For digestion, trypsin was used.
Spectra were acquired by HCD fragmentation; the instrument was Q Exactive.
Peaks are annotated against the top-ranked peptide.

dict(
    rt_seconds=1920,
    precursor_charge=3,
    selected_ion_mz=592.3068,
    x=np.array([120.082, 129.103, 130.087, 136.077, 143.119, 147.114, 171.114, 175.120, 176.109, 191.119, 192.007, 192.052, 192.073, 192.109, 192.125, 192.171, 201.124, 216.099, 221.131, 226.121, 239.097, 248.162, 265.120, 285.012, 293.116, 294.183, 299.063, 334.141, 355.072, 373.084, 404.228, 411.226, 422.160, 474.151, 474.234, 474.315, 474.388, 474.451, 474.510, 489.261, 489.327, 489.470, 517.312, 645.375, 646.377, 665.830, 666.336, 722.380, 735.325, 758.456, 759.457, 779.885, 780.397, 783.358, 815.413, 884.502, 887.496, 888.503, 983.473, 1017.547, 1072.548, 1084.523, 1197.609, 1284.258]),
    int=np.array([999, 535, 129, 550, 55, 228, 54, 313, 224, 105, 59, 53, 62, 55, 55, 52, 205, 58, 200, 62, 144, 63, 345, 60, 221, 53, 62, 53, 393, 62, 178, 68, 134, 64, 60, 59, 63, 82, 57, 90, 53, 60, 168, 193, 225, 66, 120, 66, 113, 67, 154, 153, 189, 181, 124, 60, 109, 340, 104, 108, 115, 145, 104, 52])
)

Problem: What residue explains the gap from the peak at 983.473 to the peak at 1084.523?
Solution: Between the peaks lies a gap of 101.050, matching threonine (T), for which the residue mass is 101.048.

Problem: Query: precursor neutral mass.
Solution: Evaluating 3 × (m/z − 1.00728) gives 1773.899 Da.

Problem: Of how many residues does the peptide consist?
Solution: 15 residues in total.

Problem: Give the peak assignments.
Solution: imm. F 120.082, y1-18 129.103, y1-17 130.087, imm. Y 136.077, y1 147.114, a2 221.131, y2 248.162, y3 411.226, internal EEY 422.160, y6 783.358, y8 983.473, y9 1084.523, y10 1197.609

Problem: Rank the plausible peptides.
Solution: FTNSKLTSLNEEYTK
Probability correct: 99%

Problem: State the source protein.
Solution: DNA mismatch repair protein Msh2 (MSH2, P43246), residues 551 to 565.

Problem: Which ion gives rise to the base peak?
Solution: Peak at m/z 120.082, assigned imm. F: the immonium ion of phenylalanine.

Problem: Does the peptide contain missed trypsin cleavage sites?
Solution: The count is 1, after K5.

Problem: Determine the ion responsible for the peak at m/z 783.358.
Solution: m/z 783.358, ion y6, the last 6 residues (NEEYTK), charge 1+.